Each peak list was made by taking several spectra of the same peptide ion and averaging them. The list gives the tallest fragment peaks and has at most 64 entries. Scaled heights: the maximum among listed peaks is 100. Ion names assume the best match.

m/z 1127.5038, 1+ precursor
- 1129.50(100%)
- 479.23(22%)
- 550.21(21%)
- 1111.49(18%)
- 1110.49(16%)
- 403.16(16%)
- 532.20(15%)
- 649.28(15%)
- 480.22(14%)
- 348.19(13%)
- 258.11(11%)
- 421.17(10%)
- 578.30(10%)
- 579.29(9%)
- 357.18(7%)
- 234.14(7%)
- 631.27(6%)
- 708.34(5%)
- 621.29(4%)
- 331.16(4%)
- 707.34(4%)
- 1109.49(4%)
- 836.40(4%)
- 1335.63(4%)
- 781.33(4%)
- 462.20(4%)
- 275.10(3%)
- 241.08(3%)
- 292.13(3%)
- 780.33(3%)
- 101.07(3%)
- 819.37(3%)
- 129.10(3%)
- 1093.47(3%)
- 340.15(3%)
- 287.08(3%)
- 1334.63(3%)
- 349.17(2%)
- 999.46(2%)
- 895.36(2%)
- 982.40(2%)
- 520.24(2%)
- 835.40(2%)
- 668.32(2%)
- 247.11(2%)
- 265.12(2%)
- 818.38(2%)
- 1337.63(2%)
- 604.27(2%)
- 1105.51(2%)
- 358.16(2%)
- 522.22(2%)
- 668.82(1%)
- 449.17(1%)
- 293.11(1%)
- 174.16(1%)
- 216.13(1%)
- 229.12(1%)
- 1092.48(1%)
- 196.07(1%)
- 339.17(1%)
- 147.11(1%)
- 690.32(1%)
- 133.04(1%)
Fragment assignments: [(147.11, "y1"), (234.14, "y2"), (348.19, "y3"), (479.23, "y4"), (578.30, "y5"), (707.34, "y6"), (835.40, "y7"), (293.11, "b2"), (421.17, "b3"), (550.21, "b4"), (649.28, "b5"), (780.33, "b6"), (129.10, "y1-H2O"), (216.13, "y2-H2O"), (462.20, "y4-NH3"), (818.38, "y7-NH3"), (532.20, "b4-H2O"), (631.27, "b5-H2O"), (265.12, "a2"), (522.22, "a4"), (621.29, "a5"), (1109.49, "prec-H2O"), (339.17, "int(QEV-H2O)"), (357.18, "int(QEV)"), (520.24, "int(YQEV)"), (101.07, "imm(Q)")]
Potential peptides:
#1 EYQEVMNSK	0.99
Modified residues: none; Elemental formula: C47H74N12O18S; Explained intensity: 39%; Bond coverage: 7 of 8

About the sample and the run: Material from Homo sapiens was analysed. For these spectra the fragmentation method was HCD.